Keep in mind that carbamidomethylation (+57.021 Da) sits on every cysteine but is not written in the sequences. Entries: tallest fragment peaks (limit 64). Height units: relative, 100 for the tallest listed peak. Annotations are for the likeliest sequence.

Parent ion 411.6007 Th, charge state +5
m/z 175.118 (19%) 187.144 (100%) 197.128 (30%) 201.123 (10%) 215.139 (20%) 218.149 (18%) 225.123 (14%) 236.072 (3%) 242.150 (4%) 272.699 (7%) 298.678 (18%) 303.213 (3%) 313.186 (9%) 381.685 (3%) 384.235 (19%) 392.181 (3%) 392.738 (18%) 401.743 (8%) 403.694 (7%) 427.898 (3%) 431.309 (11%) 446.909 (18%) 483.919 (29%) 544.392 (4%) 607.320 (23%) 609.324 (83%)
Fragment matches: {"y1": 175.118, "y2": 303.213, "y3": 431.309, "y4": 544.392, "y4²⁺": 272.699, "y6²⁺": 401.743, "y10³⁺": 427.898, "y11³⁺": 446.909, "y6-H2O²⁺": 392.738, "b2-H2O": 225.123, "a2": 215.139}
Rank 1: ELGDGDEGHNEVEELKKR - 90%
Formula: C84H136N26O34
Monoisotopic mass: 2052.9712 Da
Mass error: -2.0 ppm
Explained intensity: 26%
Bond coverage: 7 of 17
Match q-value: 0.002
Protein: Lon protease (lon-II, Q88KI8)
Stretches of unproven order: E1-E7, H9-V12

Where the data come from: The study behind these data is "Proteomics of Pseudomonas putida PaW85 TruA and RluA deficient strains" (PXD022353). Species: Pseudomonas putida KT2440. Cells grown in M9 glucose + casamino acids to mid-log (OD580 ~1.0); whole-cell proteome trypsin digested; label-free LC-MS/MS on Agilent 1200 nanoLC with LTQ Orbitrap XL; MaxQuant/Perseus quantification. Recorded for this sample: strain: PaW85 (KT2440 isogenic); material: whole cells; genotype: wild type; medium: M9 glucose + casamino acids; time: mid-log phase. Digestion: trypsin. MS used: LTQ Orbitrap XL.